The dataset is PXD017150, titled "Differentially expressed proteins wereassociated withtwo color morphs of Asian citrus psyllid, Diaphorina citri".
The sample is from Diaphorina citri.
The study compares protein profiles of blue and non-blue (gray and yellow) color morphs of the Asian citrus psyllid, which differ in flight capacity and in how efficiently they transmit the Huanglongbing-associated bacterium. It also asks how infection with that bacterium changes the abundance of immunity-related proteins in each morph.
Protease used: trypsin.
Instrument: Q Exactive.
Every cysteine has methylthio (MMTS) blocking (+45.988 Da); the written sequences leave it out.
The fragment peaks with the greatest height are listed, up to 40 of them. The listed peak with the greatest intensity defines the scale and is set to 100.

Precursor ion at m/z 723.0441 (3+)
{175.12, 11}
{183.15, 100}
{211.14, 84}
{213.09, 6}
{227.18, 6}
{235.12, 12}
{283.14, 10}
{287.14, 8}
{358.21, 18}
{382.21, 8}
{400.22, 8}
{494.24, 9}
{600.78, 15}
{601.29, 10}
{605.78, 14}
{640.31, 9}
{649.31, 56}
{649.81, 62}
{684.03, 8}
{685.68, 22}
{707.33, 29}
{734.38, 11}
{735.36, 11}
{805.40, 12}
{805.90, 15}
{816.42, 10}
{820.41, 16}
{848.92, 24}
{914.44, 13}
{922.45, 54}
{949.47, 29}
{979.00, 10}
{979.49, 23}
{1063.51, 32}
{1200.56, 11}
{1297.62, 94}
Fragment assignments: 175.12 is y1, 183.15 is a2, 211.14 is b2, 235.12 is int(PH), 287.14 is int(SAAG), 358.21 is int(PIF), 600.78 is y10²⁺, 640.31 is y11-H2O²⁺, 649.31 is y11²⁺, 649.81 is y11²⁺ isotope, 707.33 is y6, 805.40 is y15²⁺, 805.90 is y15²⁺ isotope, 820.41 is y7, 848.92 is y16²⁺, 922.45 is y17²⁺, 949.47 is y8, 979.00 is y18²⁺, 1063.51 is y9, 1200.56 is y10, 1297.62 is y11
Proposed sequence: IPIFSAAGLPHNEIAAQICR (0.99)
Mass error: +1.2 ppm
Intensity explained: 81%
Backbone bonds with an ion: 11 of 19
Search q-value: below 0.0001
Protein match: V-type proton ATPase subunit B isoform X1 (LOC103514746, A0A3Q0J4U1)
Species: Diaphorina citri